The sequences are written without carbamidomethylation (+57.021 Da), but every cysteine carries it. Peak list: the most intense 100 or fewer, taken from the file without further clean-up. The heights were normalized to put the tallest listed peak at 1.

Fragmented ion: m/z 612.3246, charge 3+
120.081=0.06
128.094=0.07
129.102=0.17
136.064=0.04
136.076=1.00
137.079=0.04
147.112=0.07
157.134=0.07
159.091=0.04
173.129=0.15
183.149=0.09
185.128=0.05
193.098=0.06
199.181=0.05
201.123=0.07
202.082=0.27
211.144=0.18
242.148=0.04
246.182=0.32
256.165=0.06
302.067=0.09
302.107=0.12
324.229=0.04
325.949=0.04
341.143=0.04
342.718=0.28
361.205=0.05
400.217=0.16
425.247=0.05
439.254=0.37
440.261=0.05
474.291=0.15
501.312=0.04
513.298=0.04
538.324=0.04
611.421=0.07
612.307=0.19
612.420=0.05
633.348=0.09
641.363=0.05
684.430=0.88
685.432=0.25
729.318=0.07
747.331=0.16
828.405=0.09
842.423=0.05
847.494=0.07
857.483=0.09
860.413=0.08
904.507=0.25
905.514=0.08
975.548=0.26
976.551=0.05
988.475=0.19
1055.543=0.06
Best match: ESMKN[Deamidated]GVLAGYPLIDVK
ID confidence: 90%
Formula: C82H135N19O26S
Source protein: Elongation factor G (fusA, A0A3Q8C8L0)
Position in protein: 549-565
Precursor neutral mass: 1833.952 Da
Residues whose order the peaks leave open: E1-V7, P12-L13
Peak assignments: 147.112 y1 | 246.182 y2 | 361.205 y3 | 474.291 y4 | 684.430 y6 | 342.718 y6++ | 847.494 y7 | 904.507 y8 | 975.548 y9 | 747.331 b7 | 860.413 b8 | 988.475 b10 | 129.102 y1-H2O | 729.318 b7-H2O | 157.134 internal LA-CO | 183.149 internal PL-CO | 185.128 internal LA | 211.144 internal PL | 242.148 internal LAG | 324.229 internal PLI | 400.217 internal KN[Deamidated]GV | 439.254 internal PLID | 538.324 internal PLIDV | 136.076 Y immonium | 137.079 Y immonium isotope | 440.261 internal PLID isotope | 685.432 y6 isotope | 905.514 y8 isotope | 976.551 y9 isotope

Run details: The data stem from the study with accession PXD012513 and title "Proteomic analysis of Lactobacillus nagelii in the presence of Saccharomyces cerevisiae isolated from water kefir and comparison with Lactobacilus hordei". Proteolysis: trypsin. The spectra come from Q Exactive HF, and fragmentation was by HCD.